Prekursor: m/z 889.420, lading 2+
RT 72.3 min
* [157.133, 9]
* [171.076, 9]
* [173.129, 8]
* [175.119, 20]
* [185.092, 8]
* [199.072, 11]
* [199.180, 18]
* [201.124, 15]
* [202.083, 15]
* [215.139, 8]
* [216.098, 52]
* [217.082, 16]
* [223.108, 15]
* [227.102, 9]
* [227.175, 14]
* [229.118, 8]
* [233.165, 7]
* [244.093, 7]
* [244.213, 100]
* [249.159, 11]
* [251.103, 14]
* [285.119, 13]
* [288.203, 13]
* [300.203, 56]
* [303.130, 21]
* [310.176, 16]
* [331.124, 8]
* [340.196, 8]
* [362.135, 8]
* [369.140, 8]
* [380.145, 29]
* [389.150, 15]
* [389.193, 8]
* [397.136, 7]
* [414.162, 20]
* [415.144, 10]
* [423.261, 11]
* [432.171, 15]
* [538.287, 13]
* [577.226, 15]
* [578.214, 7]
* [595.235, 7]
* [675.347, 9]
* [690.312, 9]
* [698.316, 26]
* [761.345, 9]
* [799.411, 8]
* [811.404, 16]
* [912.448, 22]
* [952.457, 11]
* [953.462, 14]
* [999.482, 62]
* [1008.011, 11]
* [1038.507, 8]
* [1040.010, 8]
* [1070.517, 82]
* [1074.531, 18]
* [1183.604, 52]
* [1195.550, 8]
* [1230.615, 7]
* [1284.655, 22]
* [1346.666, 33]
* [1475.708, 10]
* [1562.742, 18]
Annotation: 310.176 y_2+ +YK | 423.261 y_3+ +L | 538.287 y_4+ +D | 698.316 y_5+ +C[+57.0215] | 811.404 y_6+ +L | 912.448 y_7+ +T | 999.482 y_8+ +S | 1070.517 y_9+ +A | 1183.604 y_10+ +L | 1346.666 y_11+ +Y | 1475.708 y_12+ +E | 1562.742 y_13+ +S | 216.098 b_2+ +TN | 303.130 b_3+ +S | 432.171 b_4+ +E | 595.235 b_5+ +Y | 199.072 b_2-NH3+ | 285.119 b_3-H2O+ | 414.162 b_4-H2O+ | 415.144 b_4-NH3+ | 577.226 b_5-H2O+ | 578.214 b_5-NH3+ | 690.312 b_6-H2O+ | 761.345 b_7-H2O+ | 201.124 int(DL-CO) | 202.083 int(NS) | 215.139 int(TL) | 217.082 int(SE) | 229.118 int(DL) | 331.124 int(NSE) | 362.135 int(SEY-H2O) | 380.145 int(SEY) | 389.150 int(LC[+57.0215]D)
Proposed peptide: TNSEYLASTLC[+57.0215]DLYK (high, 99%)
Modifications: carbamidomethylation on C11
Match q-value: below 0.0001
Observed mass: 1776.825 Da

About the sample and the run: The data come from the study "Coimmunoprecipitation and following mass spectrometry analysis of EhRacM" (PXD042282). Species sampled: Entamoeba histolytica HM-1:IMSS. The study asks which proteins bind the Rho small GTPase EhRacM, a negative regulator of macropinocytosis in Entamoeba histolytica. HA-tagged EhRacM and an empty HA vector (mock) were expressed in trophozoites, crosslinked, and immunoprecipitated with anti-HA. Three independent co-IP pairs were analysed by shotgun proteomics. The sample: strain: HM-1:IMSS; material: trophozoites; genotype: empty vector (pEhEx-HA mock); treatment: DSP crosslinking; medium: BIS medium; extract: anti-HA co-immunoprecipitation eluate. Digest: trypsin. Source instrument: Orbitrap Fusion Lumos.